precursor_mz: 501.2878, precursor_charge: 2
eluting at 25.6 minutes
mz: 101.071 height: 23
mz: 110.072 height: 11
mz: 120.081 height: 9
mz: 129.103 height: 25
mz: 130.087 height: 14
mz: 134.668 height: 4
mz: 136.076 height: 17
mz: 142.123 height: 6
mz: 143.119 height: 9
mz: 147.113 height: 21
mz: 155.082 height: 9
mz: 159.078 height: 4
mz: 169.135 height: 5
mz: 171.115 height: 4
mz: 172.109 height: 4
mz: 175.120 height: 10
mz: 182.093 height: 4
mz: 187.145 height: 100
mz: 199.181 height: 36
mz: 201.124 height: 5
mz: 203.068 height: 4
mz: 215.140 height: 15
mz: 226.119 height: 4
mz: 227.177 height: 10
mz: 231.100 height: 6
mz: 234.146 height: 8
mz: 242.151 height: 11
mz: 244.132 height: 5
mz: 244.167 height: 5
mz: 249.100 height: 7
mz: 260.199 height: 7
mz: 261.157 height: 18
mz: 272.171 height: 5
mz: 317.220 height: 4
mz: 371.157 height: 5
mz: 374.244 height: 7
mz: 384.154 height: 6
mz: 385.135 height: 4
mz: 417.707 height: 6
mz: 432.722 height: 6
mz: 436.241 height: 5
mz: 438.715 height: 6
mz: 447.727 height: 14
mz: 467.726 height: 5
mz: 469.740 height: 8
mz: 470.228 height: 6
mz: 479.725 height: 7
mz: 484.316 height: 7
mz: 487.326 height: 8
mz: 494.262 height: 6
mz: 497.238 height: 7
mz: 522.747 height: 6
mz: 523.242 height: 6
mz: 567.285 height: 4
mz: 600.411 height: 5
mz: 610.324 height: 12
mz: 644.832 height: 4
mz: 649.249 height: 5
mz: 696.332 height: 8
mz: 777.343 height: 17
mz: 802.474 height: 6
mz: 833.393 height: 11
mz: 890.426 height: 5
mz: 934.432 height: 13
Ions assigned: 129.10 [y(1)-H2O], 101.07 [a(1)], 147.11 [y(1)], 261.16 [y(2)], 130.09 [y(1)-NH3], 610.32 [b(6)-H2O], 487.33 [y(4)], 374.24 [y(3)], 497.24 [b(5)-H2O], 802.47 [y(7)], 384.15 [b(4)-H2O], 244.13 [y(2)-NH3], 244.17 [y(4)++], 600.41 [y(5)], 385.14 [b(4)-NH3], 172.11 [a(2)], 182.09 [b(2)-H2O]
Assignment: QASDILINK
Conf.: confident, 99%
Mods: none | Chemical formula: C43H76N12O15 | Theoretical neutral mass: 1000.5553 Da | Precursor mass error: +5.7 ppm | Explained intensity: 27% | Cleavages seen: 6 of 8 | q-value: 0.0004 | Organism: Saccharomyces cerevisiae

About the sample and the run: organism=Saccharomyces cerevisiae. Percoll-gradient purified mitochondria from YPGlyA-grown cells, guanidine lysis, acetone precipitation, tryptic digestion; Evosep One with Orbitrap Exploris 480, DDA positive mode; searches include phosphoadenosine (HKSTY) and phosphorylation variable modifications. Sample details: material: mitochondria; genotype: fmp40 deletion; method: Orbitrap Exploris 480, DDA positive mode. Proteolysis was carried out with trypsin. Frag. method: HCD.